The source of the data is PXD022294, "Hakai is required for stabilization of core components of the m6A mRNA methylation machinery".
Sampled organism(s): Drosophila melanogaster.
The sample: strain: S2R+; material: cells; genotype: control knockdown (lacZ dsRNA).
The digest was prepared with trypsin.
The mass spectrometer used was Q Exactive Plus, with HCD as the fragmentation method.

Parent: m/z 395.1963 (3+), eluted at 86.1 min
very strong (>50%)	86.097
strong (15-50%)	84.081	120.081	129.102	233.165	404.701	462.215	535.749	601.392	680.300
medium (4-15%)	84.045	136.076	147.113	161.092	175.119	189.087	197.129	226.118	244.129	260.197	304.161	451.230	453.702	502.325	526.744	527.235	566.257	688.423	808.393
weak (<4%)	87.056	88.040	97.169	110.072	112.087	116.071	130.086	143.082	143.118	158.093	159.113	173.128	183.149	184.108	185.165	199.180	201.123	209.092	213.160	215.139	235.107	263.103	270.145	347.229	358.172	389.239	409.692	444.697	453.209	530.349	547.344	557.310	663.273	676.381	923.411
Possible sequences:
1) LFDKNDFER 99%
Elemental formula: C53H78N14O17
Share of listed intensity explained: 68%
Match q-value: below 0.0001
Peaks accounted for: 86.097 (imm L/I), 120.081 (imm F), 535.749 (y8^2), 680.300 (y5), 462.215 (y7^2), 404.701 (y6^2), 84.081 (imm K-NH3), 233.165 (a2), 175.119 (y1), 451.230 (y3), 566.257 (y4), 226.118 (y3^2), 244.129 (b4-NH3^2), 527.235 (y8-NH3^2), 304.161 (y2), 453.702 (y7-NH3^2), 808.393 (y6), 84.045 (imm E-H2O), 526.744 (y8-H2O^2), 88.040 (imm D), 453.209 (y7-H2O^2), 235.107 (FD-CO internal), 663.273 (y5-NH3), 263.103 (FD internal), 112.087 (imm R-NH3), 158.093 (y1-NH3), 87.056 (imm N), 358.172 (b3-H2O)
Apparently also in the isolation window: TSVLELK, 2+, precursor 395.24. Ions: 147.113 (y1), 189.087 (b2), 260.197 (y2), 389.239 (y3), 502.325 (y4), 601.392 (y5), 688.423 (y6)